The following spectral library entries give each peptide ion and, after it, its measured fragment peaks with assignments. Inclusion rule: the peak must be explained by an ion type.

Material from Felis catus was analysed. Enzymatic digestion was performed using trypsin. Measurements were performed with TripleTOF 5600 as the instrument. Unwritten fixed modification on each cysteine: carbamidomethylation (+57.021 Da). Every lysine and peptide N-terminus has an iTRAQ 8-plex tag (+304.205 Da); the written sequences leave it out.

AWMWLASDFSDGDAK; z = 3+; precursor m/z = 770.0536
159.09	78	W immonium
376.25	56	b1
451.32	46	y1
522.35	41	y2
534.33	23	a2
562.33	35	b2
637.39	14	y3
665.38	13	a3
693.37	100	b3
694.40	19	y4
809.42	20	y5
879.43	41	b4
896.47	16	y6
992.55	19	b5
1043.51	12	y7
Certainty: high

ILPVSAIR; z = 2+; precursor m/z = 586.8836
158.09	4	y1-NH3
175.12	19	y1
271.18	7	y2-NH3
390.30	8	a1
418.29	50	b1
429.24	4	y4-NH3
446.27	7	y4
531.37	18	b2
625.37	7	y6-NH3
642.39	54	y6
738.45	4	y7-NH3
755.48	59	y7
1172.76	100	p
Certainty: high

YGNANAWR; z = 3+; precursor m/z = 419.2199
136.08	100	Y immonium
159.09	43	W immonium
175.12	62	y1
344.17	15	y2-NH3
361.19	29	y2
432.23	11	y3
440.28	25	a1
529.26	23	y4-NH3
546.29	17	y4
617.33	12	y5
639.35	26	b3
731.35	11	y6
771.36	17	y7-NH3
788.37	12	y7
Certainty: high

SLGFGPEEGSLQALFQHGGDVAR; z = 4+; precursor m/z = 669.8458
110.07	27	H immonium
175.12	57	y1
229.13	19	y2-NH3
305.21	34	whole tag
345.22	38	y3
392.24	21	b1
505.33	20	b2
562.35	100	b3
574.29	40	y6
694.33	19	y7-NH3
709.42	32	b4
711.36	46	y7
766.43	46	b5
839.43	22	y8
986.48	33	y9
1099.58	29	y10
1170.58	38	y11
1281.64	18	y12-NH3
1684.84	19	y16
Certainty: high

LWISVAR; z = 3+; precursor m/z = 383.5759
158.09	31	y1-NH3
159.09	89	W immonium
159.11	28	int(SV-CO)
173.13	7	int(IS-CO)
175.12	72	y1
187.11	15	int(SV)
201.12	5	int(IS)
229.13	26	y2-NH3
246.16	16	y2
305.21	36	whole tag
345.23	9	y3
390.30	21	a1
418.29	100	b1
432.26	97	y4
545.34	36	y5
576.38	8	a2
604.37	14	b2
731.42	6	y6
Certainty: fairly high